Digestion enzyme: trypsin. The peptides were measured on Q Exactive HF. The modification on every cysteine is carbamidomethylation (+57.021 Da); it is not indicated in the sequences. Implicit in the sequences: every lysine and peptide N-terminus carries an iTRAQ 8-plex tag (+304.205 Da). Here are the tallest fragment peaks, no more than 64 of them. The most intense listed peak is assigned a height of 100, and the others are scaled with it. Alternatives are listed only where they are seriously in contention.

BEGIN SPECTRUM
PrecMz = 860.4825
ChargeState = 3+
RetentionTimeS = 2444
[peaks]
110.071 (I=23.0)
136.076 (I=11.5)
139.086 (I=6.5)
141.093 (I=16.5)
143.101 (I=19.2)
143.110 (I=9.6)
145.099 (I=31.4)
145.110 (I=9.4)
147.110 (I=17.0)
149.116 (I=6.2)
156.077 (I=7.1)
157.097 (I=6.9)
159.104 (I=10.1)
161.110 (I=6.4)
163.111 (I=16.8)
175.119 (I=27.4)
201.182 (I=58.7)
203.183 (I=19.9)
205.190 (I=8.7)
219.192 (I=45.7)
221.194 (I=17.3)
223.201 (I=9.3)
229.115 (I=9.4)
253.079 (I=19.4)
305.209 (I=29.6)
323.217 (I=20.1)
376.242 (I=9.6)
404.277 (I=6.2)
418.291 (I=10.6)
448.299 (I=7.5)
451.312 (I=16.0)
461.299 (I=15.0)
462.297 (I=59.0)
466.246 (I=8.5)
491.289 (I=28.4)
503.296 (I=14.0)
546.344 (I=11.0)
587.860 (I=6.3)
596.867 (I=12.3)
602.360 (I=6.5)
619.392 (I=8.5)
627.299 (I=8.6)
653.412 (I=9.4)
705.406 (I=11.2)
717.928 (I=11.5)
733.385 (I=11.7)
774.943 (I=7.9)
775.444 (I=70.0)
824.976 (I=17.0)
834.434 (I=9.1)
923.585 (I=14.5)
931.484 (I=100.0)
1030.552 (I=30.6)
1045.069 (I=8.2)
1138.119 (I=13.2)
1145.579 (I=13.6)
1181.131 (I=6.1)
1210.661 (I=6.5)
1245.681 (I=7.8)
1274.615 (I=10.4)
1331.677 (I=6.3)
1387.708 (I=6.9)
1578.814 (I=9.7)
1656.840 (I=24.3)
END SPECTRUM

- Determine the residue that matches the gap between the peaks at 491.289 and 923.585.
  The gap amounts to 432.296; the matching residue is lysine (K) with an iTRAQ 8-plex tag at residue mass 432.300.

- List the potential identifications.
  WKPATLEDVPTTETINR
Confidence: 0.99

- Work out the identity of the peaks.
  y8 931.484, b8²⁺ 775.444, b2²⁺ 462.297, y9 1030.552, b1 491.289, y1 175.119, y15 1656.840, b9²⁺ 824.976, b2 923.585, y4 503.296, y10 1145.579, b5²⁺ 596.867, y6 733.385, b7²⁺ 717.928, b4²⁺ 546.344, y11 1274.615, b6²⁺ 653.412, y7 834.434, int(PATLED) 627.299, y8²⁺ 466.246, y16²⁺ 1045.069, y12 1387.708, b5-H2O²⁺ 587.860

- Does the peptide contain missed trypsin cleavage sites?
  There are none.

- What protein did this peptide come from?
  3-hydroxyisobutyryl-CoA hydrolase, mitochondrial (C7M84_025410, A0A3R7QX48), residues 327 to 343.